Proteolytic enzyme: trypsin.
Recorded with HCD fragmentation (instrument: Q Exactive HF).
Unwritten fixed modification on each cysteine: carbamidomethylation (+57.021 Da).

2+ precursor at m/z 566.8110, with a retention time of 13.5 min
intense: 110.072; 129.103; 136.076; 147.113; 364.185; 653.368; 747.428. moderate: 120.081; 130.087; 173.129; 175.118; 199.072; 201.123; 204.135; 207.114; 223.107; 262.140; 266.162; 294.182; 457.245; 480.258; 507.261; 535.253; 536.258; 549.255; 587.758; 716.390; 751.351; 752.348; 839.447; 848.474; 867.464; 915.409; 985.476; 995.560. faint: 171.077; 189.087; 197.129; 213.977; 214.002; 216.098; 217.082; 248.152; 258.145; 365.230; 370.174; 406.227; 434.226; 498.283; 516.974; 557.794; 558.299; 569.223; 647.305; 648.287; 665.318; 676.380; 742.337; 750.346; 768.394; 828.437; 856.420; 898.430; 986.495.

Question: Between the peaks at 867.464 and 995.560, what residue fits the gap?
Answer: A difference of 128.096 is observed; it matches lysine (K), residue mass 128.095.

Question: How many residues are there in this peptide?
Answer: It has 9 residues.

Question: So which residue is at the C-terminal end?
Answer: That is lysine (K).

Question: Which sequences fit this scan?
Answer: HKVDPVYFK [high, 99%]

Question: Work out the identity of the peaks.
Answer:
imm(H) 110.072
imm(F) 120.081
y(1)-H2O 129.103
y(1)-NH3 130.087
imm(Y) 136.076
y(1) 147.113
internal PV 197.129
b(2)-H2O 248.152
b(2) 266.162
y(2) 294.182
b(3) 365.230
y(3) 457.245
b(4) 480.258
y(8)^2+ 498.283
internal PVYF 507.261
precursor-NH3^2+ 558.299
y(5) 653.368
b(6) 676.380
y(6) 768.394
b(7) 839.447
y(7) 867.464
y(8) 995.560

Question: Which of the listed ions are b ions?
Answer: b2, b3, b4, b6 and b7.

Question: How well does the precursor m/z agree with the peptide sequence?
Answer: Error in ppm: -0.2 (calculated m/z 566.8111).